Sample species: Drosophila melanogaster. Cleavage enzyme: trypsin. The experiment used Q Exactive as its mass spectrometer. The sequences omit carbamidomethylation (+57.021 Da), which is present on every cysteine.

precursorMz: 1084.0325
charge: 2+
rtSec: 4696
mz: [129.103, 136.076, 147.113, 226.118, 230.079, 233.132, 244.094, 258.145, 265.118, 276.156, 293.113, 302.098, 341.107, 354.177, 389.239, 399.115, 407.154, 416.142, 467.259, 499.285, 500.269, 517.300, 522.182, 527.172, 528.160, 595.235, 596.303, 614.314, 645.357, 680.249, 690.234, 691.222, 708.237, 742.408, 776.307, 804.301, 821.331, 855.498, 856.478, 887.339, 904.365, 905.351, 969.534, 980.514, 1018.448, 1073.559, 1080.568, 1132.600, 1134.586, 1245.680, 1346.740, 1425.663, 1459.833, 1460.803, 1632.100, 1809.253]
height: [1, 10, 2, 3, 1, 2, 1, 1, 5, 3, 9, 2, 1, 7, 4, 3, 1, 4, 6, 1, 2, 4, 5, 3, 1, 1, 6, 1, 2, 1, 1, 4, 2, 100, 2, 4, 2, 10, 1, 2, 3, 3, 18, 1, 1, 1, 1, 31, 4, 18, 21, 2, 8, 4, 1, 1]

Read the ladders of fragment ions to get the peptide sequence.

The precursor at m/z 1084.0325, charge 2+, has a neutral mass of 2166.050 Da.

y series, C-terminal residue first, counted from water plus a proton (19.018):
y1 147.113: +128.095 = K
y2 276.156: +129.043 = E
y3 389.239: +113.083 = L/I
y4 517.300: +128.061 = Q
y5 645.357: +128.057 = Q
y6 742.408: +97.051 = P
y7 855.498: +113.090 = L/I
y8 969.534: +114.036 = N
y9 1132.600: +163.066 = Y
y10 1245.680: +113.080 = L/I
y11 1346.740: +101.060 = T
y12 1459.833: +113.093 = L/I
From: last y ion; to: whole peptide (MH+); difference: 707.22 = residues not identified by this step

b series read N-terminus first; origin at a proton (1.007):
b2 293.113: +292.106 = maybe E + Y; order not shown
b3 407.154: +114.041 = N
b4 522.182: +115.028 = D
b6 708.237: +186.055 = maybe A + D, or E + G; order not shown
b7 821.331: +113.094 = L/I
b? 1425.663: +604.332 = residues not identified by this step

Reading, N- to C-terminus: [gap 292.106]ND[gap 186.055]LTLYNLPQQLEK (unresolved stretches are given as masses). Mass does not tell L from I, so L stands for either.

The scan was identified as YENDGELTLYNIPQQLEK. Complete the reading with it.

YE weighs 292.106, for the gap of 292.106.
GE weighs 186.064, for the gap of 186.055.
Calculated mass 2166.048 Da; observed 2166.050 Da.

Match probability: 99%
Peak labels: y1 147.113 | y2 276.156 | y3 389.239 | y4 517.300 | y5 645.357 | y6 742.408 | y7 855.498 | y8 969.534 | y9 1132.600 | y10 1245.680 | y11 1346.740 | y12 1459.833 | b2 293.113 | b3 407.154 | b4 522.182 | b6 708.237 | b7 821.331 | b12 1425.663 | y1-H2O 129.103 | y2-H2O 258.145 | y4-H2O 499.285 | y4-NH3 500.269 | b6-H2O 690.234 | b6-NH3 691.222 | b7-NH3 804.301 | b8-H2O 904.365 | b8-NH3 905.351 | b9-NH3 1018.448 | a2 265.118 | a6 680.249 | internal-PQ 226.118 | internal-ND 230.079 | internal-EN 244.094 | internal-DGE 302.098 | internal-PQQ 354.177 | internal-ENDG 416.142 | internal-IPQQ 467.259 | internal-PQQLE 596.303 | imm Y 136.076